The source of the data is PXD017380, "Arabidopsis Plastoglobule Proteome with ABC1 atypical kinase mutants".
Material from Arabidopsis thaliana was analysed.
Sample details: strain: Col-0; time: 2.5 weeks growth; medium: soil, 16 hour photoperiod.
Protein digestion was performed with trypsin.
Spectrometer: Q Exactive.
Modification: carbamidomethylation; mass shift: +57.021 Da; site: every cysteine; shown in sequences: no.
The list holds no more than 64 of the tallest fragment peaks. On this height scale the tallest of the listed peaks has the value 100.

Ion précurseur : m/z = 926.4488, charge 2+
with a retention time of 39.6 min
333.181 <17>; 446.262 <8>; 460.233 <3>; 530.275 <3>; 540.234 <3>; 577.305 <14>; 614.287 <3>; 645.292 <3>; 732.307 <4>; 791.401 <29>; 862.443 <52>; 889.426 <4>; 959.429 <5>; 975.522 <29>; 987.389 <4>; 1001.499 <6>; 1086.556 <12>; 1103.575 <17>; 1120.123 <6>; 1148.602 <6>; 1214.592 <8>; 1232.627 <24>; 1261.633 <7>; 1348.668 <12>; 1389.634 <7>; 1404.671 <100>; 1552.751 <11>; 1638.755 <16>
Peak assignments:
y3 +ADK	333.181
y4 +L	446.262
y5 +M	577.305
y7 +VD	791.401
y8 +A	862.443
y9 +L	975.522
y10 +Q	1103.575
y11 +E	1232.627
y13 +GD	1404.671
y15 +SF	1638.755
y10-NH3	1086.556
Call: VNSFGDEQLAVDMLADK
Confidence: very strong, 99%
Not ruled out: n/a
Modifications: none | Calculated mass: 1850.8720 Da